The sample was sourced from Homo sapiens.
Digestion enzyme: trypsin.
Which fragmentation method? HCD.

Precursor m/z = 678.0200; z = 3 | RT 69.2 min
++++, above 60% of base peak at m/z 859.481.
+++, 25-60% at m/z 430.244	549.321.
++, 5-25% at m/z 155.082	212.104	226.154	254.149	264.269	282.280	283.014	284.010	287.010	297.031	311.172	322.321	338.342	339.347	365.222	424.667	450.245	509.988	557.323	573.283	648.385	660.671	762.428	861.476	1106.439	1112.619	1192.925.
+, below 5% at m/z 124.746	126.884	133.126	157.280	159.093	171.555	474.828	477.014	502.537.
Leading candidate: WWAQ(+0.98)SFLPGVPNVVAGFR
Confidence: 80%
Runners-up: WWAQSFLPGVPNVVAGFR as its M+1 isotope 10%
A deamidated peptide is hard to tell from a heavier isotope of the unmodified one.
Protein match: Decapping and exoribonuclease protein (DXO, O77932) | Location: 277-294 | Organism: Homo sapiens
Matched peaks under the best match: [(859.481, "y8"), (430.244, "y8²⁺"), (549.321, "y5"), (155.082, "internal PG"), (762.428, "y7"), (212.104, "internal PN"), (450.245, "y4"), (648.385, "y6"), (1112.619, "y11"), (311.172, "internal VPN"), (254.149, "internal PGV"), (159.093, "imm. W")]